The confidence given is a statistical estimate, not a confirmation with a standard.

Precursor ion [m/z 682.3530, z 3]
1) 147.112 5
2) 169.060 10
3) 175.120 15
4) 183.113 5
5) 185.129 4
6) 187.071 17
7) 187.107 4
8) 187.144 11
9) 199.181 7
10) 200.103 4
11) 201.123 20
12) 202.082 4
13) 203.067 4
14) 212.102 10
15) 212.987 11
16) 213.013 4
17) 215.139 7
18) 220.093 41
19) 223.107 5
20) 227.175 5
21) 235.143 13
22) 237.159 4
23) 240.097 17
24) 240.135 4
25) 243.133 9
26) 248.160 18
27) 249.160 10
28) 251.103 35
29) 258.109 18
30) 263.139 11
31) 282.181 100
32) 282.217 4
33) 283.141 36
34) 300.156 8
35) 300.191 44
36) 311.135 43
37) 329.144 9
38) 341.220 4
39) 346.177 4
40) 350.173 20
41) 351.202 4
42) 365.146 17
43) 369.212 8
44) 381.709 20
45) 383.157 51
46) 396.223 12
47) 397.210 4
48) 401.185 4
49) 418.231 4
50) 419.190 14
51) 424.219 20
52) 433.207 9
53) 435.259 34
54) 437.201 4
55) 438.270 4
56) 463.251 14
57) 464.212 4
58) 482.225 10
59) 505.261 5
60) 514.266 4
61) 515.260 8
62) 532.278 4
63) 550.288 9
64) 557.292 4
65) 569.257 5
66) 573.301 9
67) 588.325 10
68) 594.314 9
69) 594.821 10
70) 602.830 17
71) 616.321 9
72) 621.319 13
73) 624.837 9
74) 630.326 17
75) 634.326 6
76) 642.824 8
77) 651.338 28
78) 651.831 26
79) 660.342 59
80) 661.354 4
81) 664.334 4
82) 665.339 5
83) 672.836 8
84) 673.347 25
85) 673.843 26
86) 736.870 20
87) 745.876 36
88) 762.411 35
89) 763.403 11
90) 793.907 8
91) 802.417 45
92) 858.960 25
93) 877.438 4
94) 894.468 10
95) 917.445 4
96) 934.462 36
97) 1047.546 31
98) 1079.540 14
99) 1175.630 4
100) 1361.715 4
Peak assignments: 147.112 = y1 +K, 248.160 = y2 +T, 505.261 = y4 +QE, 661.354 = y5 +R, 762.411 = y6 +T, 381.709 = y6^2, 877.438 = y7 +D, 934.462 = y8 +G, 1047.546 = y9 +L, 1175.630 = y10 +K, 588.325 = y10^2, 1361.715 = y12 +GE, 745.876 = y13^2 +E, 802.417 = y14^2 +L, 858.960 = y15^2 +L, 894.468 = y16^2 +A, 187.071 = b2 +EG, 258.109 = b3 +A, 329.144 = b4 +A, 917.445 = y8-NH3, 672.836 = y12-NH3^2, 736.870 = y13-H2O^2, 793.907 = y14-NH3^2, 169.060 = b2-H2O, 240.097 = b3-H2O, 311.135 = b4-H2O, 424.219 = b5-H2O, 200.103 = internal GAA, 300.156 = internal LEG, 515.260 = internal TRQE
Putative IDs:
1. EGAALLEGEKLGDTRQETK 0.99
Molecular formula: C85H145N25O33; Monoisotopic mass: 2044.0437 Da; Explained intensity: 33%; Bond coverage: 15 of 18; Species: Dreissena polymorpha; Residues the ladder does not order: E1-G2, G8-E9, Q16-E17

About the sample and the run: Taxon: Dreissena polymorpha. The protease used was trypsin. These spectra were measured on Q Exactive HF.